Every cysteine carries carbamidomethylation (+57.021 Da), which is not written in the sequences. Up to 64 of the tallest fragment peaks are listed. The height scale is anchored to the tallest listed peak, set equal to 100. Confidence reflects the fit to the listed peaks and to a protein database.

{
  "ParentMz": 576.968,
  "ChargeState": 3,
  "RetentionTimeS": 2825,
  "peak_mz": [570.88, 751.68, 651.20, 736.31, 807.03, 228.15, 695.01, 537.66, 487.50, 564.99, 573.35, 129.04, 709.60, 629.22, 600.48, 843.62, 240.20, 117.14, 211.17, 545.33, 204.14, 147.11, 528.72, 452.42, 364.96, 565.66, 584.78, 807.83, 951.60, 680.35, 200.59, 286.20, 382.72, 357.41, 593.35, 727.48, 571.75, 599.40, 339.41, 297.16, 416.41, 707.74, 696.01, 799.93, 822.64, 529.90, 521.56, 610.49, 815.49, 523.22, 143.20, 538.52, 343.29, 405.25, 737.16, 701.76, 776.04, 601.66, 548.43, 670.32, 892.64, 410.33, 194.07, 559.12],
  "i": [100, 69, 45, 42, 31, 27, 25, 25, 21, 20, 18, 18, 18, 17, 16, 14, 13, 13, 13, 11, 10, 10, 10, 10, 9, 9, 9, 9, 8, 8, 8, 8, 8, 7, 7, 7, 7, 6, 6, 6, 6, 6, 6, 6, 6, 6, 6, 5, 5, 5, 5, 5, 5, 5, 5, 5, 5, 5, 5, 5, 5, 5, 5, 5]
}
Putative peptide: VQLDQGHEIVAYTAGK (confident)
PTMs: none; Molecular formula: C76H121N21O25; Calculated mass: 1727.8842 Da; Source protein: Translation initiation factor IF-1 (infA, A0A1S1P2X5); Organism: Methylorubrum extorquens; Stretches of unproven order: D4-Q5, G6-H7, A11-A14
Assigned peaks:
- 129.04: y1-H2O
- 147.11: y1
- 204.14: y2
- 211.17: b2-NH3
- 228.15: b2
- 570.88: precursor-H2O^3
- 573.35: y11^2
- 593.35: y6-NH3
- 610.49: y6
- 695.01: y13^2
- 709.60: y7
- 751.68: y14^2
- 815.49: y15^2
- 822.64: y8
- 951.60: y9

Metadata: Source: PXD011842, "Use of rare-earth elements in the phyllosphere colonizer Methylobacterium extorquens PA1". Sample organism: Methylorubrum extorquens PA1. Recorded for this sample: strain: PA1; material: bacterial cells. The proteins had been digested by trypsin. Setup: Orbitrap Fusion, HCD. Fragment m/z values are accurate only to about 0.5.